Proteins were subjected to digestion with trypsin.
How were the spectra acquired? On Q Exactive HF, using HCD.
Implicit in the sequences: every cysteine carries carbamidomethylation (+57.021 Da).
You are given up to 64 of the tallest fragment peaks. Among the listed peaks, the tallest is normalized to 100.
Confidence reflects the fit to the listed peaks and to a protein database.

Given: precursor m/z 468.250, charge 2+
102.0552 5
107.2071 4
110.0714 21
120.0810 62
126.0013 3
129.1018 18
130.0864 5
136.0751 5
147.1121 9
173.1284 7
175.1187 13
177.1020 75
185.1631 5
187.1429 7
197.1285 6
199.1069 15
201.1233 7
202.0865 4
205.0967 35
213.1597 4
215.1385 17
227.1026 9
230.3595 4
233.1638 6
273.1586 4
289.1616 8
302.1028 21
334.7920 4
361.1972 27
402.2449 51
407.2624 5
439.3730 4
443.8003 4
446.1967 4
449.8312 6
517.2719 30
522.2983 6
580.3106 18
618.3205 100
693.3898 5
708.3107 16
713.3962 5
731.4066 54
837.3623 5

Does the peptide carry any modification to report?
Negative.

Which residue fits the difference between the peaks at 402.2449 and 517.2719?
Peak-to-peak difference 115.0270; matches aspartate (D), residue mass 115.0269.

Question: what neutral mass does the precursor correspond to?
Mass (neutral) 934.485 Da, computed as (m/z − 1.00728) × 2.

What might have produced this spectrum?
GFITDIGGR
Match probability: 99%
Close rivals: none

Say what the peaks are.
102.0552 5 unassigned
107.2071 4 unassigned
110.0714 21 unassigned
120.0810 62 immonium F
126.0013 3 unassigned
129.1018 18 unassigned
130.0864 5 unassigned
136.0751 5 unassigned
147.1121 9 unassigned
173.1284 7 unassigned
175.1187 13 y1
177.1020 75 a2
185.1631 5 unassigned
187.1429 7 int IT-CO
197.1285 6 int IT-H2O
199.1069 15 unassigned
201.1233 7 unassigned
202.0865 4 unassigned
205.0967 35 b2
213.1597 4 unassigned
215.1385 17 int IT
227.1026 9 unassigned
230.3595 4 unassigned
233.1638 6 unassigned
273.1586 4 unassigned
289.1616 8 y3
302.1028 21 unassigned
334.7920 4 unassigned
361.1972 27 unassigned
402.2449 51 y4
407.2624 5 unassigned
439.3730 4 unassigned
443.8003 4 unassigned
446.1967 4 unassigned
449.8312 6 unassigned
517.2719 30 y5
522.2983 6 unassigned
580.3106 18 unassigned
618.3205 100 y6
693.3898 5 unassigned
708.3107 16 unassigned
713.3962 5 y7-H2O
731.4066 54 y7
837.3623 5 unassigned

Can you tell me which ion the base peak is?
The signal at m/z 618.3205 corresponds to y6, namely the last 6 residues (TDIGGR), charge 1+.